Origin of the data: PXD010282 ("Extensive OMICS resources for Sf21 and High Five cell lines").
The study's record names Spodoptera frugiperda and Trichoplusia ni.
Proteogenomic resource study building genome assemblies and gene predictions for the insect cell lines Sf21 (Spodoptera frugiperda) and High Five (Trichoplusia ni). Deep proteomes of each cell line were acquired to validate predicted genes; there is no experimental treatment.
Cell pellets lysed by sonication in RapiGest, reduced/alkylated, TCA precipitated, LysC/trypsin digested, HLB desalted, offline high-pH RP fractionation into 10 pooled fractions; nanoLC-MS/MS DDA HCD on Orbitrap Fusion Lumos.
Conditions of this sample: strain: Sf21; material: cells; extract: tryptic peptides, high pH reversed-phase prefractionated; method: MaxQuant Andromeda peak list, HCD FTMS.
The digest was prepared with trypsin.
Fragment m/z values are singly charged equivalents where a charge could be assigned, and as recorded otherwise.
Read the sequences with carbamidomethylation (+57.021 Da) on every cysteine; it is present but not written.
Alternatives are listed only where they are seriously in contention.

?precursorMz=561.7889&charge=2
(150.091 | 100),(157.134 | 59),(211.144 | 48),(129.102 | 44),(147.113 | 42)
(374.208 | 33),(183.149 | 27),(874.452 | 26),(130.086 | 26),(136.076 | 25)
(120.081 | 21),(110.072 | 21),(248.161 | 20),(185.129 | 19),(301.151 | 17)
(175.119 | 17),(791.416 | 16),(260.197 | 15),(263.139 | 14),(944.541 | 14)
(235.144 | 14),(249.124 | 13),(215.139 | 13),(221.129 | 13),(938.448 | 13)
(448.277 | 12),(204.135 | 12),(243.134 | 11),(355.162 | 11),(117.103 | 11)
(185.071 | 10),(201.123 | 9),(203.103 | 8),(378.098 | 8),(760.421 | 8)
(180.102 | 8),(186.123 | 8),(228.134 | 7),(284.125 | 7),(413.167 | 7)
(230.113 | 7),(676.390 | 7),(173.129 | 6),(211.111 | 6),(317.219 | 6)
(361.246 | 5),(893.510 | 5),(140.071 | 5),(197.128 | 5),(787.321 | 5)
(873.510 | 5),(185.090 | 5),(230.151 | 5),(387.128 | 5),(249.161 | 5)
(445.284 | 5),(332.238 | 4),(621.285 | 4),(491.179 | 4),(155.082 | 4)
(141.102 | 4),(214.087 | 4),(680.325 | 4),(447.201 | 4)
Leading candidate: ALM(+15.99)DDLSITK
P(correct): 99%
Other candidates: none in contention
PTMs: oxidation on M3
Theoretical neutral mass: 1121.5638 Da
Precursor mass error: -0.5 ppm
Intensity explained: 33%
Cleavages seen: 7 of 9
Order taken from the database: A1-L2, D5-L6
Fragment assignments: y1-H2O+ = 129.102, y1-NH3+ = 130.086, y1+ = 147.113, a2+ = 157.134, b2+ = 185.129, y2-H2O+ = 230.151, y2+ = 248.161, y3+ = 361.246, internal M(+15.99)DD = 378.098, y4+ = 448.277, internal LM(+15.99)DD = 491.179, y6+ = 676.390, y7+ = 791.416, y8-CH4SO+ = 874.452, y8+ = 938.448